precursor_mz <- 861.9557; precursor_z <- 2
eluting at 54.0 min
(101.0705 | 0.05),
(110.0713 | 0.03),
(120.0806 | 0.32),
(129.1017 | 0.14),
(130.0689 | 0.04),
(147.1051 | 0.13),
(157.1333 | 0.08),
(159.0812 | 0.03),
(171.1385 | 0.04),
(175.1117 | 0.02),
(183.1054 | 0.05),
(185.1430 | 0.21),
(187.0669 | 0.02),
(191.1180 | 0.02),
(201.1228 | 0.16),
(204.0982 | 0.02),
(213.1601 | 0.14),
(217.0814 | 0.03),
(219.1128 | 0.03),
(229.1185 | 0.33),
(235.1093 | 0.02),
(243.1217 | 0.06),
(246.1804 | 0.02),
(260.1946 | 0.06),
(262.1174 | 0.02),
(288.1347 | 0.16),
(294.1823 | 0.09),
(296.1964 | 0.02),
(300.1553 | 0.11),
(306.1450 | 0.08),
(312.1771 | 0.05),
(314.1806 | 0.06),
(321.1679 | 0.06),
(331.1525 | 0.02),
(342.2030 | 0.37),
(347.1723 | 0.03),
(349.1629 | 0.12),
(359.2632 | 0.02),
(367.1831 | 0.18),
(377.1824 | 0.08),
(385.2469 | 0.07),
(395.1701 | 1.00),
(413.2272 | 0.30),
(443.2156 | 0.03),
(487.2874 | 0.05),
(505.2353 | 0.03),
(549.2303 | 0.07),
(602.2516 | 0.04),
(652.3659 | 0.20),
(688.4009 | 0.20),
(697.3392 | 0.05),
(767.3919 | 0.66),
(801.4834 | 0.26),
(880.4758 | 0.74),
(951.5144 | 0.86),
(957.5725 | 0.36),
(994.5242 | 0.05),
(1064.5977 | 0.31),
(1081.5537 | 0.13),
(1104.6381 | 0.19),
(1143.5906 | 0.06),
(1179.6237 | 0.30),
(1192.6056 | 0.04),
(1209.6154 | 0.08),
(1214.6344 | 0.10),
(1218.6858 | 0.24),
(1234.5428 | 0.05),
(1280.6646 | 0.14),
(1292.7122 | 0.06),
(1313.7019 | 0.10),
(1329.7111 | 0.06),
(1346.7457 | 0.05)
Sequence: ASFAQNFGVISNQVLK
Confidence in the match: 0.90
Theoretical neutral mass: 1721.9101 Da; Error: -7.7 ppm; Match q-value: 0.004; Order not fixed by the main ion series: A1-F3, G8-V9, S11-Q13, L15-K16
What each peak is:
957.5725	y9
120.0806	F immonium
801.4834	y7
1218.6858	y11
688.4009	y6
1104.6381	y10
288.1347	b3-H2O
129.1017	y1-H2O
306.1450	b3
377.1824	b4
260.1946	y2
1329.7111	y12-NH3
1346.7457	y12
101.0705	Q immonium
602.2516	b6-NH3
347.1723	int. FAQ
505.2353	b5
359.2632	y3

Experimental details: The protease here was trypsin.